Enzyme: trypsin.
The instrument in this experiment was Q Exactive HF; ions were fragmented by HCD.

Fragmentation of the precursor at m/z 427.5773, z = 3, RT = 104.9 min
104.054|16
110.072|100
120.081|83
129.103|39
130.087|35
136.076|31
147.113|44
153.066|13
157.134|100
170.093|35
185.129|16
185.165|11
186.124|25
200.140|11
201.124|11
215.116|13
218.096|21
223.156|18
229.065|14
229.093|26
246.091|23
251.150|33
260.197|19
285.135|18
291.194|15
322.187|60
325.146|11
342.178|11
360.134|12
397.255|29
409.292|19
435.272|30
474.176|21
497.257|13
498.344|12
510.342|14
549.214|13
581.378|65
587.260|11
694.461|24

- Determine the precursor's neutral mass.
  With 1.00728 as the proton mass, (m/z − 1.00728) × 3 = 1279.710 Da.

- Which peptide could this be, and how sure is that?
  NMNNLIALHIK
Posterior probability: 99%
Not ruled out: none close

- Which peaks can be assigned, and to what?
  104.05: immonium M
110.07: immonium H
129.10: y1-18
130.09: y1-17
147.11: y1
157.13: int(IA-28)
185.13: int(IA)
218.10: a2
223.16: int(LH-28)
229.07: b2-17
229.09: int(NN)
246.09: b2
251.15: int(LH)
260.20: y2
291.19: y5^2
322.19: int(ALH)
342.18: int(NNL)
360.13: b3
397.26: y3
435.27: int(IALH)
474.18: b4
510.34: y4
581.38: y5
587.26: b5
694.46: y6

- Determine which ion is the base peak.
  The signal at m/z 110.072 is annotated immonium H: the immonium ion of histidine.